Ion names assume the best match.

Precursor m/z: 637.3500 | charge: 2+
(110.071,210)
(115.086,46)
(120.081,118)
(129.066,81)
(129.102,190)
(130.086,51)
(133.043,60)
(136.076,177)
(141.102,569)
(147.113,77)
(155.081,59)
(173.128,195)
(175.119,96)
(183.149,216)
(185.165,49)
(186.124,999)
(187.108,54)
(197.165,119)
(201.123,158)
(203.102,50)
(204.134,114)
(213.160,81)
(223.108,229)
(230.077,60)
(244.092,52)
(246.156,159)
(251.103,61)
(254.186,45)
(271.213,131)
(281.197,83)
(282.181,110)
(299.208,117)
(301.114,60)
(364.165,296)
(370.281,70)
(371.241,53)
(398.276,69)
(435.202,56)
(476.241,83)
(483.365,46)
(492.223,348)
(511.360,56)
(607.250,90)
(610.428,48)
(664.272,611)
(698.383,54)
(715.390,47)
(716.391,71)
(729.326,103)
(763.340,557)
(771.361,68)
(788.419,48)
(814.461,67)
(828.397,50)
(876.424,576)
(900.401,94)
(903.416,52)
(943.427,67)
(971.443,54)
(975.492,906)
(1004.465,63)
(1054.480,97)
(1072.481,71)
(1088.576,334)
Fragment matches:
147.113	y1 +K
204.134	y2 +G
364.165	y3 +C(+57.02)
435.202	y4 +A
492.223	y5 +G
607.250	y6 +D
664.272	y7 +G
763.340	y8 +V
876.424	y9 +I
975.492	y10 +V
1088.576	y11 +L
186.124	b1 +(+57.02)-K
299.208	b2 +L
398.276	b3 +V
511.360	b4 +I
610.428	b5 +V
129.102	y1-H2O
130.086	y1-NH3
187.108	y2-NH3
281.197	b2-H2O
282.181	b2-NH3
271.213	a2
370.281	a3
483.365	a4
129.066	internal GA
185.165	internal LV-CO
213.160	internal LV
230.077	internal GDG
244.092	internal DGA
301.114	internal GDGA
133.043	imm C(cam)
Call: (+57.02)-KLVIVGDGAC(+57.02)GK, very likely
Theoretical neutral mass: 1272.6860 Da | Mass error: -0.4 ppm | Intensity explained: 64% | Cleavages seen: 11 of 11

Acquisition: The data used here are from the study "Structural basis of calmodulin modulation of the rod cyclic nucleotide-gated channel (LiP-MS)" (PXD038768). Sampled organism(s): Bos taurus. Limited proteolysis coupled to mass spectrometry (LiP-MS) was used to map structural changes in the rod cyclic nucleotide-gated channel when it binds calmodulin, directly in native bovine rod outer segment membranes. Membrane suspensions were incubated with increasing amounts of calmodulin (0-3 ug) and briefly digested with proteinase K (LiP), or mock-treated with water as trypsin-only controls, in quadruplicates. Conditions of this sample: material: rod outer segment membranes. The proteins had been digested by trypsin. MS instrument: Orbitrap Exploris 480 | fragmentation: HCD.